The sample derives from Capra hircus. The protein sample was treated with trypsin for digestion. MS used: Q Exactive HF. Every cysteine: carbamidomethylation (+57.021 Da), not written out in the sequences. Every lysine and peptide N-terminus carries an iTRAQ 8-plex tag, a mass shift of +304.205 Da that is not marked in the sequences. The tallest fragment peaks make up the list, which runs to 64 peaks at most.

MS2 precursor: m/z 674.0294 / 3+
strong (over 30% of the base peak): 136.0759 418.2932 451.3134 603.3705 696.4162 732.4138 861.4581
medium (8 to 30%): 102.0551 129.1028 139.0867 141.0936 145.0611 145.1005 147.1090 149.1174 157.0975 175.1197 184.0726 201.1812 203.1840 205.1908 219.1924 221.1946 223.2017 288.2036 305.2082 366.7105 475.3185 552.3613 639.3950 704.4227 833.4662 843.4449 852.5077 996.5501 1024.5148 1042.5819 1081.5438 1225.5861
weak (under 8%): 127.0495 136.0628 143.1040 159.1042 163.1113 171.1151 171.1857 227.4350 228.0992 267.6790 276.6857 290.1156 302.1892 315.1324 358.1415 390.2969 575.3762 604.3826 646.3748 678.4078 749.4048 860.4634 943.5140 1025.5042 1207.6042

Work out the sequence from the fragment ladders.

The precursor at m/z 674.0294, charge 3+, has a neutral mass of 2019.066 Da.

y-ion series, C-terminus onward, starting at 19.018 (water plus a proton):
y1 451.3134: +432.2956 = K(+304.21)
y2 552.3613: +101.0479 = T
y3 639.3950: +87.0337 = S
y4 696.4162: +57.0212 = G
y? 852.5077: +156.0915 = a gap that could be R, or G + V
y? 996.5501: +144.0424 = a gap that could be G + S
From: last y ion; to: whole peptide (MH+); difference: 1023.52 = a gap of unknown composition

With a proton (1.007) as the starting point, the b ladder from the N-terminus reads:
b1 418.2932: +417.2859 = L/I with the terminal +304.21
b2 475.3185: +57.0253 = G
b3 603.3705: +128.0520 = Q
b4 732.4138: +129.0433 = E
b5 861.4581: +129.0443 = E
b6 1024.5148: +163.0567 = Y
b7 1081.5438: +57.0290 = G
b9 1225.5861: +144.0423 = a gap that could be G + S

b 1081.5438 plus y 852.5077 differs from the neutral mass plus two protons by 87.03 = S
b 1225.5861 plus y 852.5077 differs from the neutral mass plus two protons by 57.01 = G
b 1225.5861 plus y 696.4162 differs from the neutral mass plus two protons by 99.08 = V

The peptide in the match is IGQEEYGSGVGSTK, at 2019.073 Da by calculation. Telling L from I takes more than these masses.

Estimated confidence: 0.99
What each peak is: 451.31 y1 +K | 552.36 y2 +T | 276.69 y2(2+) | 639.40 y3 +S | 696.42 y4 +G | 852.51 y6 +GV | 996.55 y8 +GS | 418.29 b1 +I | 475.32 b2 +G | 603.37 b3 +Q | 732.41 b4 +E | 861.46 b5 +E | 1024.51 b6 +Y | 1081.54 b7 +G | 1225.59 b9 +SG | 267.68 y2-18(2+) | 678.41 y4-18 | 843.44 b5-18 | 1207.60 b9-18 | 390.30 a1 | 575.38 a3 | 704.42 a4 | 833.47 a5 | 127.05 int GS-18 | 129.10 int GV-28 | 145.06 int GS | 157.10 int GV | 102.06 imm E | 136.08 imm Y | 305.21 cleaved tag